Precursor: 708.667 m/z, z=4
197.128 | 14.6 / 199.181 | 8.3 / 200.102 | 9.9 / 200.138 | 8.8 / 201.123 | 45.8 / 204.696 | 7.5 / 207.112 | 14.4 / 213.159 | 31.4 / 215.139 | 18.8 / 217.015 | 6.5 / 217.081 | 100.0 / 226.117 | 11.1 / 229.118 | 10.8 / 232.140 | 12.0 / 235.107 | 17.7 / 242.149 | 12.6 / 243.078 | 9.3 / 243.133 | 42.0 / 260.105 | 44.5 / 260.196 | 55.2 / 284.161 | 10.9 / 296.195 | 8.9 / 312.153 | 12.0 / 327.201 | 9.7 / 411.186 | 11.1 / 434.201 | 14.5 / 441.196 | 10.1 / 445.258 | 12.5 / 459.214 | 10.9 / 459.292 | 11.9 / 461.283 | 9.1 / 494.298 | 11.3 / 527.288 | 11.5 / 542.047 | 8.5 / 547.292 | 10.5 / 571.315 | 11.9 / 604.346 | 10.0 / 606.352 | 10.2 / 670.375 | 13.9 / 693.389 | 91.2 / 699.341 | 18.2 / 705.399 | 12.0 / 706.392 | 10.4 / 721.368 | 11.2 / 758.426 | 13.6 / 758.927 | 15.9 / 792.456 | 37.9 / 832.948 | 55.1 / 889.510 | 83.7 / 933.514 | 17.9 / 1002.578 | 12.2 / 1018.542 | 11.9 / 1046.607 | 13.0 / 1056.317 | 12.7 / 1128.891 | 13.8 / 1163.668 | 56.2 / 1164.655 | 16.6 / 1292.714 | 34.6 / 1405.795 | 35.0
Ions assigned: y2 at 260.196, y4 at 459.292, y5 at 606.352, y6 at 693.389, y7 at 792.456, y8 at 889.510, y8 2+ at 445.258, b2 at 213.159, b3 at 327.201, b6 at 705.399, b8 at 933.514, b9 at 1046.607, b13 2+ at 758.426, PVS internal at 284.161, SFAQ internal at 434.201, b13 2+ isotope at 758.927
Potential peptides:
#1 LVNLQHLDLLNNKLVTLPVSFAQLK as its M+1 isotope (0.70)
#2 LVNLQHLDLLN[Deamidated]NKLVTLPVSFAQLK (0.10)
#3 LVNLQHLDLLNN[Deamidated]KLVTLPVSFAQLK (0.10)
Source protein: Leucine-rich repeat-containing protein 59 (LRRC59, Q96AG4)
Measured neutral mass: 2830.639 Da (M+1 peak)

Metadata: The biological material was derived from Homo sapiens. Sample details: material: colon mucosa biopsy; clinical group: rheumatoid arthritis, gastrointestinal healthy; method: label-free LC-MS/MS, Q Exactive Plus, positive DDA. Digestion enzyme: trypsin. Precursors were fragmented using HCD.